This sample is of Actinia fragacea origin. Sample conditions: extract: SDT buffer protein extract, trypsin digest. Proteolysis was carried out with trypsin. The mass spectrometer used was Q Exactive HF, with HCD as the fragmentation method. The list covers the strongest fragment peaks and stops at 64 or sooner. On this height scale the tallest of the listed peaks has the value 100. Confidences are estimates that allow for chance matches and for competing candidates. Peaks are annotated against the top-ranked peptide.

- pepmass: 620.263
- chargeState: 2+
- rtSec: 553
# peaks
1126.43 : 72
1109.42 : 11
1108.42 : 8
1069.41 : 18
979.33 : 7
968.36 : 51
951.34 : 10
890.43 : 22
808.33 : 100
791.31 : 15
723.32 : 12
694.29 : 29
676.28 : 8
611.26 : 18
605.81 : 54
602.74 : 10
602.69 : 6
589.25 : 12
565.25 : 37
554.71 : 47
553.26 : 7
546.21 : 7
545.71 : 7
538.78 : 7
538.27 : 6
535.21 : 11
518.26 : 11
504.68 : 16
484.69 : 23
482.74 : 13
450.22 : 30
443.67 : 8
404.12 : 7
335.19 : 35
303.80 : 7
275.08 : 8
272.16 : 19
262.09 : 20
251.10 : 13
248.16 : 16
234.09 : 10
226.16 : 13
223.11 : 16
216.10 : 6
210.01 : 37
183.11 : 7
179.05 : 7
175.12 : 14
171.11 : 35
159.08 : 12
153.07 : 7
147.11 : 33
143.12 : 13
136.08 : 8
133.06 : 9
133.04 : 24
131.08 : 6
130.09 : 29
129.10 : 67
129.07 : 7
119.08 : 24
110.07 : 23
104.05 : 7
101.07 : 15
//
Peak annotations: y1-18 at 129.10, y1-17 at 130.09, GT-28 internal at 131.08, immonium C(cam) at 133.04, a2 at 143.12, y1 at 147.11, GT internal at 159.08, b2 at 171.11, TC[+57.0215]-28 internal at 234.09, y2 at 248.16, TC[+57.0215] internal at 262.09, b3 at 272.16, C[+57.0215]N internal at 275.08, y3 at 335.19, C[+57.0215]NE internal at 404.12, y4 at 450.22, y8(2+) at 484.69, y9(2+) at 535.21, y10-18(2+) at 554.71, y5 at 565.25, precursor-18(2+) at 611.26, y6-18 at 676.28, y6 at 694.29, y7-17 at 791.31, y7 at 808.33, y8-17 at 951.34, y8 at 968.36, y9 at 1069.41, y10-18 at 1108.42, y10 at 1126.43
Assignment: LGTC[+57.0215]NEDDSTK [secure]
Mods: carbamidomethylation on C4
Elemental formula: C47H78N14O23S
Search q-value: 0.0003
Precursor neutral mass: 1238.511 Da
Specificity: one end was not made by the enzyme